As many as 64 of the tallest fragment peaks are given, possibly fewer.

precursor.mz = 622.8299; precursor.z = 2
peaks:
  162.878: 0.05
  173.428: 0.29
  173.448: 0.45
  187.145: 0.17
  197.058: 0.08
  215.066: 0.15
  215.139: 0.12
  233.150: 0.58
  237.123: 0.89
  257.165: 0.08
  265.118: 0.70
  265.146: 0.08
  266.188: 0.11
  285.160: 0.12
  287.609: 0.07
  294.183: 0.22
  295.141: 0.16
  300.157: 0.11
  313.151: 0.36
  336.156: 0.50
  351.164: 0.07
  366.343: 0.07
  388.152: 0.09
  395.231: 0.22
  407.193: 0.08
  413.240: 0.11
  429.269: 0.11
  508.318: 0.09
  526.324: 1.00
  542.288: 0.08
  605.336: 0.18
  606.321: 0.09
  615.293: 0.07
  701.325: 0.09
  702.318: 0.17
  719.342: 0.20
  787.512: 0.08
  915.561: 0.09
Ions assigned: 215.139 (y2-H2O), 233.150 (y2), 237.123 (a2), 265.118 (b2), 294.183 (internal-PPV), 295.141 (internal-PTN-H2O), 313.151 (internal-PTN), 336.156 (b3), 395.231 (internal-PPVT), 407.193 (b4), 429.269 (y4), 508.318 (y5-H2O), 526.324 (y5), 606.321 (internal-PTNPPV), 701.325 (b7-H2O), 702.318 (b7-NH3), 719.342 (b7)
Top hit: TYAAPTNPPVTI
Estimated probability: 99%
Monoisotopic mass: 1243.6449 Da | Backbone bonds with an ion: 6 of 11 | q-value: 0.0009 | Protein: Ferritin (ftnA, Q185Y2) | Location: 160-171 | Neutral mass: 1243.645 Da

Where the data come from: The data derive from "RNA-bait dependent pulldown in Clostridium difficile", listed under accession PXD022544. Organism(s): Clostridioides difficile 630. Proteins were proteolysed with trypsin. The instrument in this experiment was Orbitrap Fusion; ions were fragmented by HCD.